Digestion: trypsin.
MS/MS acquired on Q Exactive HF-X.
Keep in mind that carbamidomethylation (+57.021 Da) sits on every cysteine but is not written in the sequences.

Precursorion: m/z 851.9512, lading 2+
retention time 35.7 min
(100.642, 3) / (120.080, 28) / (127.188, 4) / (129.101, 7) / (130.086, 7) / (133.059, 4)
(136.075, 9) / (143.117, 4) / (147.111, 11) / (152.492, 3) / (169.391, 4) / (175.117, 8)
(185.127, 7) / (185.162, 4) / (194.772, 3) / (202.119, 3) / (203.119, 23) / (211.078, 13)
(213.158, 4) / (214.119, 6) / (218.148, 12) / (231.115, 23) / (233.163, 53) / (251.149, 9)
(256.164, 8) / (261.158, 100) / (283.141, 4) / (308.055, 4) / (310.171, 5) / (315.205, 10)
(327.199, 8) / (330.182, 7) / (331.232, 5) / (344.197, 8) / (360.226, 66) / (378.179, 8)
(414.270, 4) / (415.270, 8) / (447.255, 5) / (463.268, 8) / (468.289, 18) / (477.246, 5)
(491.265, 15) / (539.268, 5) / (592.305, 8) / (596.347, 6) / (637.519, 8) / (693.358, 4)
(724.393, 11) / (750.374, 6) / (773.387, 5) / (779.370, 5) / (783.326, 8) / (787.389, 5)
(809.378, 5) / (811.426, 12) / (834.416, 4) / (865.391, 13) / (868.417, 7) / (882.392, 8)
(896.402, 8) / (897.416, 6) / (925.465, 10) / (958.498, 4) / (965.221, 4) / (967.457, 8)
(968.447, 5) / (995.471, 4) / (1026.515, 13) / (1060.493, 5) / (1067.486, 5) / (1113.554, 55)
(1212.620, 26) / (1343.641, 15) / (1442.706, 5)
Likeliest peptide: FLVMVSTNSGAQHIAK (confidence 0.99)
Modifications: none
Chemical formula: C75H123N21O22S
Calculated mass: 1701.8872 Da
Mass error: +0.4 ppm
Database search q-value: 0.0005
Order not fixed by the main ion series: F1-L2, T7-N8, S9-A11
Ions assigned: 261.158 b2, 360.226 b3, 1113.554 y11, 233.163 a2, 120.080 immonium F, 1212.620 y12, 231.115 VM internal, 203.119 VM-CO internal, 468.289 y4, 491.265 b4, 1026.515 y10, 218.148 y2, 811.426 y8, 147.111 y1, 251.149 HI internal, 463.268 a4, 344.197 LVM internal, 185.127 IA internal, 130.086 y1-NH3, 129.101 y1-H2O, 330.182 VMV internal, 596.347 y5, 331.232 y3, 213.158 LV internal, 185.162 LV-CO internal